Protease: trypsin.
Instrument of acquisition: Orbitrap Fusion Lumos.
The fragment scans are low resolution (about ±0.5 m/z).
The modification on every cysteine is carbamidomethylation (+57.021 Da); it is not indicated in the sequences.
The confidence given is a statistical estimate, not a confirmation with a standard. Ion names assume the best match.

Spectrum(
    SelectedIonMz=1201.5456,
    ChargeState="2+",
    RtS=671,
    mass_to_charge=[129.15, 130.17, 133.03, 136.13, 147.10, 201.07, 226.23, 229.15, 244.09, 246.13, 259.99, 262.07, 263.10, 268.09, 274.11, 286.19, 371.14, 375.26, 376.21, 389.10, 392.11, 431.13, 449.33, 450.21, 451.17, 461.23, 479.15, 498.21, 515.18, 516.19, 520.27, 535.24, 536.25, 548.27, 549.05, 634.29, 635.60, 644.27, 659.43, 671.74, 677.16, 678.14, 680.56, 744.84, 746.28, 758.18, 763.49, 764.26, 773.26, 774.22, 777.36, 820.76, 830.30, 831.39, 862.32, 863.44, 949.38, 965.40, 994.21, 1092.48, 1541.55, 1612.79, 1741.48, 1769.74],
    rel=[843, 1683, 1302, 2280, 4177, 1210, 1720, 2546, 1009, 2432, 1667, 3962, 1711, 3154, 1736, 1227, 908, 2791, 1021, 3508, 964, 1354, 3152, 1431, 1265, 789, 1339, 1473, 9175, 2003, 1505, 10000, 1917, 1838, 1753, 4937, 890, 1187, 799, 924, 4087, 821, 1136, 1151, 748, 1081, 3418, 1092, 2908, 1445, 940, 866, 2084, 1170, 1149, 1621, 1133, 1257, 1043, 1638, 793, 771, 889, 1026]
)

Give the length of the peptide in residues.
Its length is 20 residues.

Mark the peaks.
| m/z | ion |
|---|---|
| 147.10 | y1 |
| 262.07 | y2 |
| 375.26 | y3 |
| 535.24 | y4 |
| 634.29 | y5 |
| 763.49 | y6 |
| 862.32 | y7 |
| 515.18 | b4 |
| 644.27 | b5 |
| 773.26 | b6 |
| 830.30 | b7 |
| 1092.48 | b9 |
| 244.09 | y2-H2O |
| 746.28 | y6-NH3 |
| 1612.79 | y14-NH3 |
| 498.21 | b4-NH3 |
| 965.40 | a8 |
| 129.15 | a1 or y1-H2O |
| 136.13 | Imm-Y |
| 376.21 | y3 isotope |
| 516.19 | b4 isotope |
| 536.25 | y4 isotope |
| 774.22 | b6 isotope |
| 831.39 | b7 isotope |

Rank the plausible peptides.
RNEDEEGYVPTSYVEVCLDK [near certain]

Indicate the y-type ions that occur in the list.
y1, y2, y3, y4, y5, y6 and y7.

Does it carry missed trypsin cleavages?
Yes: after R1 (1 in all).

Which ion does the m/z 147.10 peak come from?
The ion y1 gives the peak at m/z 147.10; it corresponds to the last residue (K), charge 1+.